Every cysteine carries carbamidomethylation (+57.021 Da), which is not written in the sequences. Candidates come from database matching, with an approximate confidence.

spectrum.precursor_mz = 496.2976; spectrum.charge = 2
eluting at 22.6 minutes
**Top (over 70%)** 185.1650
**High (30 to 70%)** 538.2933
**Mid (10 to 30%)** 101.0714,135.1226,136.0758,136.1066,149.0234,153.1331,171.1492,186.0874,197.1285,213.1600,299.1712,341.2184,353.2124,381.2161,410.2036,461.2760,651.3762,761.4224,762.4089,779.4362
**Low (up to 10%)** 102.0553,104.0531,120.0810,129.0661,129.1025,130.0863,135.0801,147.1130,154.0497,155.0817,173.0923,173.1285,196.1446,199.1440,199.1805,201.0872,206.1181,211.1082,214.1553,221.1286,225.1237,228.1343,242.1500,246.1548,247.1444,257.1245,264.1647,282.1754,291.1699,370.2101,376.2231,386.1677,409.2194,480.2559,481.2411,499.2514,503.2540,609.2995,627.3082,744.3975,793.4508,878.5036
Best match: LVQLGQAEK[+6.0201]
How sure: 99%
Modified residues: a heavy SILAC label on K9
Chemical formula: C37[13C]6H76N12O14
Calculated monoisotopic mass: 990.5805 Da
Precursor mass error: +0.1 ppm
From protein: Ubiquinone biosynthesis protein COQ9, mitochondrial (Coq9, Q8K1Z0)
Location: 162-170
Protein's organism: Mus musculus
Neutral mass: 990.581 Da
Order not fixed by the main ion series: G5-Q6
Annotated peaks: 153.1331 -> y1; 282.1754 -> y2; 353.2124 -> y3; 538.2933 -> y5; 651.3762 -> y6; 779.4362 -> y7; 878.5036 -> y8; 213.1600 -> b2; 341.2184 -> b3; 135.1226 -> y1-H2O; 136.1066 -> y1-NH3; 264.1647 -> y2-H2O; 761.4224 -> y7-H2O; 762.4089 -> y7-NH3; 381.2161 -> y7-H2O++; 185.1650 -> a2; 173.0923 -> internal-AE-CO; 186.0874 -> internal-GQ; 201.0872 -> internal-AE; 214.1553 -> internal-QL-CO; 228.1343 -> internal-VQ; 242.1500 -> internal-QL; 257.1245 -> internal-GQA; 299.1712 -> internal-QLG; 370.2101 -> internal-LGQA; 386.1677 -> internal-GQAE; 101.0714 -> immonium Q; 102.0553 -> immonium E

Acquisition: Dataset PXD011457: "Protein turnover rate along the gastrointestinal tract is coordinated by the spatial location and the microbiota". Species of origin: Mus musculus. The sample: treatment: germ-free. Proteins were digested with trypsin. MS2 fragmentation method: HCD.